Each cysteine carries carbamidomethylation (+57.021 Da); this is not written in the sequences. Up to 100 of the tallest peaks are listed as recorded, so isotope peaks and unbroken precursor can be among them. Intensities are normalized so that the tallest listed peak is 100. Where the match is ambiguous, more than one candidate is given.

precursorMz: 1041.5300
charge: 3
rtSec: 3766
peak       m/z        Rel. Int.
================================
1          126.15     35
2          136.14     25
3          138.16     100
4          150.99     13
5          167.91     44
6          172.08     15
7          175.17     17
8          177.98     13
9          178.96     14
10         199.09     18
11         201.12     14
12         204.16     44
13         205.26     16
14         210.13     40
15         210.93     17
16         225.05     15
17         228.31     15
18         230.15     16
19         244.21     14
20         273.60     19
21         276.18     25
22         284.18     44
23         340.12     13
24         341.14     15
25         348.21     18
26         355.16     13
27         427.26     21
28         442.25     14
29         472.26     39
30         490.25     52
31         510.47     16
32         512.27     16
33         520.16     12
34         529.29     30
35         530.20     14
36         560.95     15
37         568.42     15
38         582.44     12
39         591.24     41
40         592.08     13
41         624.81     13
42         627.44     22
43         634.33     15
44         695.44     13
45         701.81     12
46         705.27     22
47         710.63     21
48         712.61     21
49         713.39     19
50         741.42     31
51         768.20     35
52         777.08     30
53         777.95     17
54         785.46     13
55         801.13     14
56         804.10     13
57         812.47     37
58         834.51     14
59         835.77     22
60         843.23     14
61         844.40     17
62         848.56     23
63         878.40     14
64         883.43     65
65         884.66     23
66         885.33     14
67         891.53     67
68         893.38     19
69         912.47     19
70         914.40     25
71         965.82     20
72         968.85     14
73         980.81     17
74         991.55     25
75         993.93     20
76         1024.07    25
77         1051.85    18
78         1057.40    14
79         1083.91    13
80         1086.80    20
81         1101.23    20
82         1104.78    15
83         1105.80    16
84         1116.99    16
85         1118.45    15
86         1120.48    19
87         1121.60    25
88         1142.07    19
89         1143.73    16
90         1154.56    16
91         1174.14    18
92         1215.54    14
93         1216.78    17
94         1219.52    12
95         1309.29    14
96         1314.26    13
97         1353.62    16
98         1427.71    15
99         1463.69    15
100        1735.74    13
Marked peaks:
y1: 175.17
y4: 490.25
y5: 591.24
y7: 891.53
y10: 1216.78
y16 2+: 843.23
y23 2+: 1120.48
b5: 529.29
b9: 883.43
b9 2+: 442.25
b18 2+: 777.08
y4-H2O: 472.26
b5-NH3: 512.27
b8 or b19 2+: 812.47
b5 isotope: 530.20
y5 isotope: 592.08
Peptide: TREAAPSVAPSGLSGGGGAPGELIVNWTPMSR
Match confidence: very likely, 90%
Modified residues: none | Intensity explained: 23% | Cleavages seen: 9 of 31 | Organism: Homo sapiens

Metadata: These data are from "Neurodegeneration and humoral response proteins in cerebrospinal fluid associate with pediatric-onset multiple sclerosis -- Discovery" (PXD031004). Sample organism: Homo sapiens. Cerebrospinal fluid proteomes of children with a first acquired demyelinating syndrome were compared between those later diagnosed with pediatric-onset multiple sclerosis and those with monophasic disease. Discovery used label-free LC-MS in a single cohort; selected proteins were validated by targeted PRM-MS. Recorded for this sample: material: cerebrospinal fluid; time: first demyelinating attack. Enzymatic digestion was performed using trypsin. Spectrometer: Orbitrap Fusion. Expect fragment mass errors of up to 0.5 m/z.